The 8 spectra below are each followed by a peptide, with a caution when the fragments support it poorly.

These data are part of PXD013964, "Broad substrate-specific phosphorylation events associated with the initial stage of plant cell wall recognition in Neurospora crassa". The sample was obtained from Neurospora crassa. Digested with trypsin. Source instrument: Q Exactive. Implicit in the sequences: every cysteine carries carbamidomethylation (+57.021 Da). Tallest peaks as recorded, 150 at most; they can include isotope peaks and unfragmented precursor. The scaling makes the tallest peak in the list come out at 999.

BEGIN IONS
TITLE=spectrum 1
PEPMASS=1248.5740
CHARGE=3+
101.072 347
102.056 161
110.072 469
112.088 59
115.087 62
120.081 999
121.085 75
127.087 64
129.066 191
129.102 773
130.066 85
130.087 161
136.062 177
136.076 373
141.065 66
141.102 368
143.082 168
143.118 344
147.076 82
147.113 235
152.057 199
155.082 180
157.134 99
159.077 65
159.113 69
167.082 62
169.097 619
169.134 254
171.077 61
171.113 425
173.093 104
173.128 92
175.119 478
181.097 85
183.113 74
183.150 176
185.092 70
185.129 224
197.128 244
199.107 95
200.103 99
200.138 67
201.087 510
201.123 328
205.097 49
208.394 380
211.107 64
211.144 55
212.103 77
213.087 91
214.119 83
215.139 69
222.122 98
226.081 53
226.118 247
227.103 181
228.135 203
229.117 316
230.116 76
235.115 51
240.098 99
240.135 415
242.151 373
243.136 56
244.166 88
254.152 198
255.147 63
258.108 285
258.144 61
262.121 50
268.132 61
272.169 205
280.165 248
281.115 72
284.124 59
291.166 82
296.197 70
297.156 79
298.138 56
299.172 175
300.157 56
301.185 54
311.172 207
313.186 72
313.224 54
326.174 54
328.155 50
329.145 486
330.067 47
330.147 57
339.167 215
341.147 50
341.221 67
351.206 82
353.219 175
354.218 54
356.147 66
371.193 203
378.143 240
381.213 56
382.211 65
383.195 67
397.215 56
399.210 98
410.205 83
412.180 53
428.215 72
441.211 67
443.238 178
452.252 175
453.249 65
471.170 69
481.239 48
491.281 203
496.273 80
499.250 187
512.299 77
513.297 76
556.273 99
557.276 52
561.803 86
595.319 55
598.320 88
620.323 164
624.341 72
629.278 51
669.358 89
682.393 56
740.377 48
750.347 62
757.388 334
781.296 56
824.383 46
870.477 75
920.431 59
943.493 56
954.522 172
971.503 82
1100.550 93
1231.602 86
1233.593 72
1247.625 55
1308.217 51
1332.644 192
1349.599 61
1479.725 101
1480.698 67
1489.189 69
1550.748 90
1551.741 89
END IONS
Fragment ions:
* 101.072 = Q immonium
* 102.056 = E immonium
* 110.072 = H immonium
* 120.081 = F immonium
* 121.085 = F immonium isotope
* 129.102 = y1-H2O
* 130.087 = y1-NH3
* 136.076 = Y immonium
* 143.118 = a2
* 147.113 = y1
* 171.113 = b2
* 240.135 = int SLG-H2O
* 242.151 = b3
* 258.144 = int SLG
* 291.166 = y3
* 299.172 = int QVA
* 300.157 = int DIA
* 329.145 = int AEQ
* 330.147 = int AEQ isotope
* 356.147 = int PEE
* 371.193 = b4
* 378.143 = int PVT(+79.97)
* 428.215 = int AEQV
* 471.170 = int PEED
* 481.239 = b5-H2O
* 491.281 = y5
* 499.250 = b5
* 598.320 = b6
* 620.323 = y6
* 669.358 = b7
* 757.388 = y7
* 870.477 = y8
* 971.503 = y9
* 1100.550 = y10
* 1231.602 = y11
* 1332.644 = y12
* 1479.725 = y13
* 1550.748 = y14
* 1551.741 = y14 isotope
ID: GIAEQVAPVT(+79.97)PEEDGLYDDIAFTMETLHESLGSK picked at isotope +1
Match confidence: good
Other possibilities: GIAEQVAPVTPEEDGLY(+79.97)DDIAFTMETLHESLGSK picked at isotope +1, speculative
The peaks do not settle the modification site.

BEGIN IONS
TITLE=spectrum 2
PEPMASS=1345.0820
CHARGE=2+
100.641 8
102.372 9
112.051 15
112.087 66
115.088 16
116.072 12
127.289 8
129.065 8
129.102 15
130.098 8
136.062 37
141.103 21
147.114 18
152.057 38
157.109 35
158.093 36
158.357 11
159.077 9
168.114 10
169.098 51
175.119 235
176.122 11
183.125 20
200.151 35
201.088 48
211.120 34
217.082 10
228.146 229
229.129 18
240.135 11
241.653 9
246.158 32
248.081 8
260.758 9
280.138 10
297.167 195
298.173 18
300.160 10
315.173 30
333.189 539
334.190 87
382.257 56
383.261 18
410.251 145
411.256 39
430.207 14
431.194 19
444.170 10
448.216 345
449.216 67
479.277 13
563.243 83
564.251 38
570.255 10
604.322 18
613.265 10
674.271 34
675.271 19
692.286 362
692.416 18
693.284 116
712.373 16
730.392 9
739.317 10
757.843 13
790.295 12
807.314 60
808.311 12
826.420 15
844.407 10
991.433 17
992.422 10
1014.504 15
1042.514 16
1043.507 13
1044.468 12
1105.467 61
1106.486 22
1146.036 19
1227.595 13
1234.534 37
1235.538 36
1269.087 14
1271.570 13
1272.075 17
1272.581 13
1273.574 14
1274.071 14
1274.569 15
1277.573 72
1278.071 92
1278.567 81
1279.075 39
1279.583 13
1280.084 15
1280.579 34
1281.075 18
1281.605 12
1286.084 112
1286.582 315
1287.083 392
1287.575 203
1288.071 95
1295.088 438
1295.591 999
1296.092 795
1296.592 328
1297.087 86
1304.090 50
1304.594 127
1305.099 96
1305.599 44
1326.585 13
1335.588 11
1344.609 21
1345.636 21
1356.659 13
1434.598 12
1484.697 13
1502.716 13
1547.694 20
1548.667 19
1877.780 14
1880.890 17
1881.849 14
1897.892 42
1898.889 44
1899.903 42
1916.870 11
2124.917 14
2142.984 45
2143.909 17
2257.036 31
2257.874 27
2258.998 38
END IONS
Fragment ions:
* 112.087 = R-NH3 immonium
* 157.109 = y1-H2O
* 158.093 = y1-NH3
* 159.077 = int SA
* 175.119 = y1
* 176.122 = y1 isotope
* 200.151 = a2
* 201.088 = int AE
* 211.120 = b2-NH3
* 217.082 = int SE
* 228.146 = b2
* 229.129 = y2-NH3
* 246.158 = y2
* 297.167 = b3-H3PO4
* 298.173 = b3-H3PO4 isotope
* 333.189 = y3
* 334.190 = y3 isotope
* 410.251 = b4-H3PO4
* 411.256 = b4-H3PO4 isotope
* 430.207 = y4-H2O
* 431.194 = y4-NH3
* 444.170 = int AEEN
* 448.216 = y4
* 449.216 = y4 isotope
* 563.243 = y5
* 564.251 = y5 isotope
* 674.271 = y6-H2O
* 675.271 = y6-H2O isotope
* 692.286 = y6
* 693.284 = y6 isotope
* 712.373 = b7-H3PO4
* 790.295 = y7-NH3
* 807.314 = y7
* 808.311 = y7 isotope
* 826.420 = b8-H3PO4
* 991.433 = y9
* 1105.467 = y10
* 1234.534 = y11
* 1235.538 = y11 isotope
* 1295.088 = p-H3PO4(2+)
* 1295.591 = p-H3PO4(2+) isotope
* 1296.092 = p-H3PO4(2+) 2nd isotope
* 1296.592 = p-H3PO4(2+) 3rd isotope
* 1434.598 = y13
* 1484.697 = b14-H3PO4
* 1547.694 = y14
* 1897.892 = b18-H3PO4
* 1898.889 = b18-H3PO4 isotope
* 1899.903 = b18-H3PO4 2nd isotope
* 2124.917 = b19
ID: RAS(+79.97)LSTNNSELAEENAIDEDDSAR picked at isotope +2
Match confidence: firm

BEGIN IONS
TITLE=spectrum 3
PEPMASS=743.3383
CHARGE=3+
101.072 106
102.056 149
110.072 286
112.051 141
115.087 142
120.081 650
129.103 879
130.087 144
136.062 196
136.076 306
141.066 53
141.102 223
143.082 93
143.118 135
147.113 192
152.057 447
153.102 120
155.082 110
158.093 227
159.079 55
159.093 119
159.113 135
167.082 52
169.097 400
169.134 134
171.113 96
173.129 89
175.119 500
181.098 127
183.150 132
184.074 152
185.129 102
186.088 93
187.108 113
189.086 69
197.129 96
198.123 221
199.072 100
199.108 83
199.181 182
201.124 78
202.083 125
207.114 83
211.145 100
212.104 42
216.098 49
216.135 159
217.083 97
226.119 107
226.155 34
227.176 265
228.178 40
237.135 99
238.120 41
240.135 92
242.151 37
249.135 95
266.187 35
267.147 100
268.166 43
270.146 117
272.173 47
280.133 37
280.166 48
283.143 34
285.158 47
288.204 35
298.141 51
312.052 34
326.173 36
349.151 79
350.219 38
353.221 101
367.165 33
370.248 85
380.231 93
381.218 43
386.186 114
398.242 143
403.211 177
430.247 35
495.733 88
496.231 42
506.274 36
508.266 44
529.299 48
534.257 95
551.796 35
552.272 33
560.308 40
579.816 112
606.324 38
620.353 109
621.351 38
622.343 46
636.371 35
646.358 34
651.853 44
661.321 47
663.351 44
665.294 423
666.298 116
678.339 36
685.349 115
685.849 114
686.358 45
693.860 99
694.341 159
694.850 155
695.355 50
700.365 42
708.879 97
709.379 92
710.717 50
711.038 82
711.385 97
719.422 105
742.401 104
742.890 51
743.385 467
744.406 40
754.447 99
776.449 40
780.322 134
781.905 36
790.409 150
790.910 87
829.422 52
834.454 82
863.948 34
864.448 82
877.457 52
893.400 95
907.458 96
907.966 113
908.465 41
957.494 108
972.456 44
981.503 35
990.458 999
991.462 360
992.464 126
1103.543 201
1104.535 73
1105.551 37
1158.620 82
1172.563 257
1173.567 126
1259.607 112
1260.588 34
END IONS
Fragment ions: none
ID: no reliable match

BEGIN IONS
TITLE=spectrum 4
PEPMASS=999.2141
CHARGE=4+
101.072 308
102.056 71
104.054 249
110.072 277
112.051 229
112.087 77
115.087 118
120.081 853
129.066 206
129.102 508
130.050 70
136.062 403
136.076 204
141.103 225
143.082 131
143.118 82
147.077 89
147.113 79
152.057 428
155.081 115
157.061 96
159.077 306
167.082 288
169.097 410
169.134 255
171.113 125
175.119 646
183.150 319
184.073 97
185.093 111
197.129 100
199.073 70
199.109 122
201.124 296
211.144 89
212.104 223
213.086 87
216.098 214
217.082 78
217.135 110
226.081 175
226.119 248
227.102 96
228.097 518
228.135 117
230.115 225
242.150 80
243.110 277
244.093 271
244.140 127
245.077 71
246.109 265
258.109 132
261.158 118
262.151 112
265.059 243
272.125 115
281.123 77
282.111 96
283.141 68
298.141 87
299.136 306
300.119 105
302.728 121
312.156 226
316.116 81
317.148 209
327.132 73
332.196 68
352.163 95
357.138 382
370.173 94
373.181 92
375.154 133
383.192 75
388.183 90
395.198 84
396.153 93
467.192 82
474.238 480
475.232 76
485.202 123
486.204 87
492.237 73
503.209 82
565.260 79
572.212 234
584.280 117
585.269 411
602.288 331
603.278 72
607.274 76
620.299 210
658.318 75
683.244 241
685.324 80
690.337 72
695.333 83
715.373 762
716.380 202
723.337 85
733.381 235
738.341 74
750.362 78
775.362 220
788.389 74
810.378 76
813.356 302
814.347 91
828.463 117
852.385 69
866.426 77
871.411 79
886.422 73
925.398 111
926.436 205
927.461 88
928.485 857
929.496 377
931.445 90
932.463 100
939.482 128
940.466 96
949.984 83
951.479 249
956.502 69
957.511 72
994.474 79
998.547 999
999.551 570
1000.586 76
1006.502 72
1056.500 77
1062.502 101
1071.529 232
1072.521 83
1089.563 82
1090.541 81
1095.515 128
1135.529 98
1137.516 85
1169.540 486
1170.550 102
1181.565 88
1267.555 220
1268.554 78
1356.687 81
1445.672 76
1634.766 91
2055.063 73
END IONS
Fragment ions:
* 101.072 = Q immonium
* 102.056 = E immonium
* 104.054 = M immonium
* 110.072 = H immonium
* 112.087 = R-NH3 immonium
* 147.077 = a2
* 157.061 = b2-H2O
* 175.119 = y1
* 212.104 = int SAA-H2O
* 228.097 = b3-H2O
* 230.115 = int SAA
* 244.140 = y2-H3PO4
* 246.109 = b3
* 258.109 = int AAD
* 299.136 = b4-H2O
* 312.156 = int DPV
* 317.148 = b4
* 370.173 = b5-H2O
* 373.181 = y3-H3PO4
* 383.192 = int PVDA
* 388.183 = b5
* 474.238 = y4-H3PO4
* 485.202 = b6-H2O
* 503.209 = b6
* 572.212 = y4
* 585.269 = y9(2+)
* 602.288 = y5-H3PO4
* 683.244 = y5-NH3
* 685.324 = b8-H2O
* 715.373 = y6-H3PO4
* 716.380 = y6-H3PO4 isotope
* 813.356 = y6
* 828.463 = y7-H3PO4
* 926.436 = y7
* 956.502 = y8-H3PO4
* 957.511 = y8-H3PO4 isotope
* 994.474 = p-NH3(4+)
* 1071.529 = y9-H3PO4
* 1169.540 = y9
* 1170.550 = y9 isotope
ID: SSAAADSIANSNINTTHLDPVDAAIMNQDQIIQTES(+79.97)R picked at isotope +2
Match confidence: tentative
Other possibilities: SSAAADSIANSNINTTHLDPVDAAIMNQDQIIQT(+79.97)ESR picked at isotope +2, speculative; SSAAADSIANSNINTTHLDPVDAAIMN(+0.98)QDQIIQT(+79.97)ESR picked at isotope +1, speculative

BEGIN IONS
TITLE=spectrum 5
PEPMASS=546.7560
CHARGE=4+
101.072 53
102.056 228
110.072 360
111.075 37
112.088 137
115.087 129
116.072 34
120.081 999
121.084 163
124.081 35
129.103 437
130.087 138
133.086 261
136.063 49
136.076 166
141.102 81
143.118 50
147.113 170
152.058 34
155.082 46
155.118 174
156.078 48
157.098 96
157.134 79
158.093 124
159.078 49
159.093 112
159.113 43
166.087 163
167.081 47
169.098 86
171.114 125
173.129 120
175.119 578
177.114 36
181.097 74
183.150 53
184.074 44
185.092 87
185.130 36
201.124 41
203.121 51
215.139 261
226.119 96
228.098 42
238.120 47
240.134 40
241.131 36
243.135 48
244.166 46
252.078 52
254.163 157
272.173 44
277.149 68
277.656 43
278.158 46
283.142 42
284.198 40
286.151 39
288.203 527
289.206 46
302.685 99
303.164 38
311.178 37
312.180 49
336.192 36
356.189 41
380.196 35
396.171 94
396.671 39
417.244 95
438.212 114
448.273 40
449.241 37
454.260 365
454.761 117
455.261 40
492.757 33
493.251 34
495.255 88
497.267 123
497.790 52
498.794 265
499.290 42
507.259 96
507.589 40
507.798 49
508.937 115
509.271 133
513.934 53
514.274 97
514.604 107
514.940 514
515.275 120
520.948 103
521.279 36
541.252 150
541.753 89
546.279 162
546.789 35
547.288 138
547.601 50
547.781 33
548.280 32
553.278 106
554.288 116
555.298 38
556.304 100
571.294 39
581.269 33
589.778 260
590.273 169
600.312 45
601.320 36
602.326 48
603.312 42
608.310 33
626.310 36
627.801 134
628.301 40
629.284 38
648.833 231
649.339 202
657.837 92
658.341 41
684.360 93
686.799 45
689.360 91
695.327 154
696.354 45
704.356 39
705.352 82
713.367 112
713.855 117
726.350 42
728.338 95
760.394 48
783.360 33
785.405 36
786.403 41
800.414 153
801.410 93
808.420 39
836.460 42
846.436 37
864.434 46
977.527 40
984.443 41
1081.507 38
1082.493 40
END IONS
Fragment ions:
* 102.056 = E immonium
* 110.072 = H immonium
* 111.075 = H immonium isotope
* 112.088 = R-NH3 immonium
* 136.076 = Y immonium
* 158.093 = y1-NH3
* 159.113 = a2
* 169.098 = b2-H2O
* 175.119 = y1
* 312.180 = y2
* 449.241 = y3
* 495.255 = b6-H3PO4
* 507.259 = y13(3+)
* 507.589 = y13(3+) isotope
* 541.252 = y9(2+)
* 541.753 = y9(2+) isotope
* 581.269 = y10-NH3(2+)
* 589.778 = y10(2+)
* 695.327 = b8-H3PO4
* 726.350 = y5
* 728.338 = p(3+)
* 783.360 = y6
* 808.420 = b9-H3PO4
* 984.443 = y8
* 1081.507 = y9
ID: SVS(+79.97)PAAAELVPPSNGNYHHR picked at isotope +1
Match confidence: tentative
Other possibilities: S(+79.97)VSPAAAELVPPSNGNYHHR picked at isotope +1, tentative
The peaks do not settle the modification site.

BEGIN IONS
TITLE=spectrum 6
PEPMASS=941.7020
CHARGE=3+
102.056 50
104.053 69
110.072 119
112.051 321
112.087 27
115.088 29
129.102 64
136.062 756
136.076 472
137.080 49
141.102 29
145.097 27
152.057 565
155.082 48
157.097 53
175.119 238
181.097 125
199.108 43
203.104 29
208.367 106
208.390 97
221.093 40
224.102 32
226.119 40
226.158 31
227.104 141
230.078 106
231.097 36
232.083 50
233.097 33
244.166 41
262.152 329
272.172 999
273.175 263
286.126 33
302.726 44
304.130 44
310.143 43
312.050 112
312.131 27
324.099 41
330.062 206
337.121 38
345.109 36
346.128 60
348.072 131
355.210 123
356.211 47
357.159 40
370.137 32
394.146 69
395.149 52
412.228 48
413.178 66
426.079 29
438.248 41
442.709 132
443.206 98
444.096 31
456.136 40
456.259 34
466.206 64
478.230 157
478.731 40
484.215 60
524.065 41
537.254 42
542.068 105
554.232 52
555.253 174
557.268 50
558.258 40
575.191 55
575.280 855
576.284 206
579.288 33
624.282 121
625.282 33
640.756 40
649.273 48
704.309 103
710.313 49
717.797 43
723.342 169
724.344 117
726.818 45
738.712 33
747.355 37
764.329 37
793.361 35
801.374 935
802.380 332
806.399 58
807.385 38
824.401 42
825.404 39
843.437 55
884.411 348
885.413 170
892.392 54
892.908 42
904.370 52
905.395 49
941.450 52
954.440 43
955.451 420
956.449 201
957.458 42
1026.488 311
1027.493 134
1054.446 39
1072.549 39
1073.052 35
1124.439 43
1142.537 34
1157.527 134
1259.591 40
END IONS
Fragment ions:
* 102.056 = E immonium
* 104.053 = M immonium
* 110.072 = H immonium
* 112.087 = R-NH3 immonium
* 175.119 = y1
* 199.108 = int PE-CO
* 203.104 = int TE-CO
* 227.104 = int PE
* 230.078 = int DN
* 231.097 = int TE
* 233.097 = int TM
* 262.152 = y2
* 312.131 = b3
* 346.128 = int TED
* 413.178 = b4
* 442.709 = y8-H3PO4(2+)
* 466.206 = b5-H2O
* 478.230 = y4
* 484.215 = b5
* 555.253 = b6
* 557.268 = y5-H2O
* 558.258 = y5-NH3
* 575.280 = y5
* 576.284 = y5 isotope
* 649.273 = b13-H3PO4(2+)
* 723.342 = b8-H3PO4
* 724.344 = b8-H3PO4 isotope
* 801.374 = y7
* 802.380 = y7 isotope
* 884.411 = y8-H3PO4
* 885.413 = y8-H3PO4 isotope
* 955.451 = y9-H3PO4
* 956.449 = y9-H3PO4 isotope
* 957.458 = y9-H3PO4 2nd isotope
* 1026.488 = y10-H3PO4
* 1027.493 = y10-H3PO4 isotope
* 1157.527 = y11-H3PO4
ID: SSHTAAS(+79.97)VTEDNDATMAAT(+79.97)PEPSESR picked at isotope +1
Match confidence: fair
Other possibilities: SSHTAASVT(+79.97)EDNDATMAAT(+79.97)PEPSESR picked at isotope +1, speculative
The peaks do not settle the modification site.

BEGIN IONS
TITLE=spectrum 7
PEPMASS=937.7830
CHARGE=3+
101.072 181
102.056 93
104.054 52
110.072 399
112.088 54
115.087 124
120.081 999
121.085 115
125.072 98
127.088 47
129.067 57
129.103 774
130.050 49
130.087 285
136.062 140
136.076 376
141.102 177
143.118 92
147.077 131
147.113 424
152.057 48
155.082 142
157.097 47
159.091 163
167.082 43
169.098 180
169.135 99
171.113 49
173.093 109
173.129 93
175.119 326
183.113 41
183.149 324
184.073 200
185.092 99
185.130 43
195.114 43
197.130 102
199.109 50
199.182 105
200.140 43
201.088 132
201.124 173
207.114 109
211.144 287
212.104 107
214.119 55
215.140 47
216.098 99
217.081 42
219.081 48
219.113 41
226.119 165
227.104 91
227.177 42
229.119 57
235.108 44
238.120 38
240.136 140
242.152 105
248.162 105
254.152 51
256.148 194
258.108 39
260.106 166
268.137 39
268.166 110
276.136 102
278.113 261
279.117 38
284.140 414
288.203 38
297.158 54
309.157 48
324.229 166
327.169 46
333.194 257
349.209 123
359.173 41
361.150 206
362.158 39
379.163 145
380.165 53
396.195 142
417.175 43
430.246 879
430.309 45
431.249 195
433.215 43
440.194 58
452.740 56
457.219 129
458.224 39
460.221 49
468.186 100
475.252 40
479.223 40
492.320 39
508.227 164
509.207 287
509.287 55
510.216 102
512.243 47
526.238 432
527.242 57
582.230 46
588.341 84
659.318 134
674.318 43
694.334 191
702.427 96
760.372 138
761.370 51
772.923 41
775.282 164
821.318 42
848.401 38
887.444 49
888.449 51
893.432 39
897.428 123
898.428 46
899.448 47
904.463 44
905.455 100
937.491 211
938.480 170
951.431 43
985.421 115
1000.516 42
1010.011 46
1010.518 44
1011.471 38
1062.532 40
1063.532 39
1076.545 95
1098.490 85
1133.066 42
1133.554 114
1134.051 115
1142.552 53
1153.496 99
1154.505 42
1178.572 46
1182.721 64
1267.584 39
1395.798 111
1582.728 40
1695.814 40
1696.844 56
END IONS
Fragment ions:
* 101.072 = a1
* 110.072 = H immonium
* 112.088 = R-NH3 immonium
* 129.103 = y1-H2O
* 130.087 = y1-NH3
* 147.113 = y1
* 159.091 = W immonium
* 207.114 = y3-NH3(2+)
* 216.098 = int TGG
* 268.137 = b2-NH3
* 324.229 = int PLL
* 333.194 = y2
* 396.195 = b8-H3PO4(2+)
* 430.246 = y3
* 431.249 = y3 isotope
* 440.194 = b4-NH3
* 452.740 = b9-H3PO4(2+)
* 457.219 = b4
* 458.224 = b4 isotope
* 492.320 = int PAPLL
* 508.227 = int QQNH
* 509.287 = b10-H3PO4(2+)
* 526.238 = b5-H3PO4
* 527.242 = b5-H3PO4 isotope
* 659.318 = y6
* 694.334 = b7-H3PO4
* 760.372 = y7
* 761.370 = y7 isotope
* 775.282 = b7-NH3
* 848.401 = y15(2+)
* 897.428 = y8
* 898.428 = y8 isotope
* 904.463 = b9-H3PO4
* 985.421 = b9-NH3
* 1010.011 = y18(2+)
* 1010.518 = y18(2+) isotope
* 1011.471 = y9
* 1098.490 = b10-NH3
* 1133.554 = b21(2+)
* 1134.051 = b21(2+) isotope
* 1267.584 = y11
* 1582.728 = y14
* 1695.814 = y15
ID: QRGDS(+79.97)PAPLLISDLQQNHTGGDPWK picked at isotope +1
Match confidence: good

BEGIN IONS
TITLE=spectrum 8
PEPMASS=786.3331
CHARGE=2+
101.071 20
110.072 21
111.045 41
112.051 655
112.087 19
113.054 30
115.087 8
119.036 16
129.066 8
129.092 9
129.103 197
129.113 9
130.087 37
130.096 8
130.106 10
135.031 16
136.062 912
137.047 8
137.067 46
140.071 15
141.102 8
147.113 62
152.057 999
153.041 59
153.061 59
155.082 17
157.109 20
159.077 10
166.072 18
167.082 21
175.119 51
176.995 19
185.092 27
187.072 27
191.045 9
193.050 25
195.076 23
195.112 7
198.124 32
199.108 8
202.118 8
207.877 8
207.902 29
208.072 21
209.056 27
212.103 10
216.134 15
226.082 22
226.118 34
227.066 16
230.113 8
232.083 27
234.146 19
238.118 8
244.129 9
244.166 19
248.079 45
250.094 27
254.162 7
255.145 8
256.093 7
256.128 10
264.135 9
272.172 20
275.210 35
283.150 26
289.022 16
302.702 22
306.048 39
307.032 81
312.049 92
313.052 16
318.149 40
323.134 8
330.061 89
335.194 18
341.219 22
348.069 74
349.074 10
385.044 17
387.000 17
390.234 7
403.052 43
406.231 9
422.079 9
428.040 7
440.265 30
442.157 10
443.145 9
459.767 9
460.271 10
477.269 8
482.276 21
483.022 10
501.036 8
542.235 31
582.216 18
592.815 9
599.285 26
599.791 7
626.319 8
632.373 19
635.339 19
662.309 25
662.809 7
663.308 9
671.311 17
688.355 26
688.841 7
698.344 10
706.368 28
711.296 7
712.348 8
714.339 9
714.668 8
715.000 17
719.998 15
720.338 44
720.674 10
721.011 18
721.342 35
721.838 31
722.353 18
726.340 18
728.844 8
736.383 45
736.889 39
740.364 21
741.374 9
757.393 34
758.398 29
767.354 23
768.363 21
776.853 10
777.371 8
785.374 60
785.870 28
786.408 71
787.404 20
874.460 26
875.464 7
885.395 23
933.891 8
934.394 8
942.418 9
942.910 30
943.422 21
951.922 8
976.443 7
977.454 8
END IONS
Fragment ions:
* 101.071 = a1
* 129.103 = y1-H2O
* 130.087 = y1-NH3
* 147.113 = y1
* 202.118 = a2
* 212.103 = b2-H2O
* 216.134 = y2-H2O
* 230.113 = b2
* 234.146 = y2
* 335.194 = y3
* 406.231 = y4
* 442.157 = b4-H2O
* 443.145 = b4-NH3
* 477.269 = y5
* 635.339 = y7
* 688.355 = y8-H2O
* 706.368 = y8
* 874.460 = y10
* 875.464 = y10 isotope
ID: QTDDAS(+79.97)PAASAAATSK
Match confidence: fair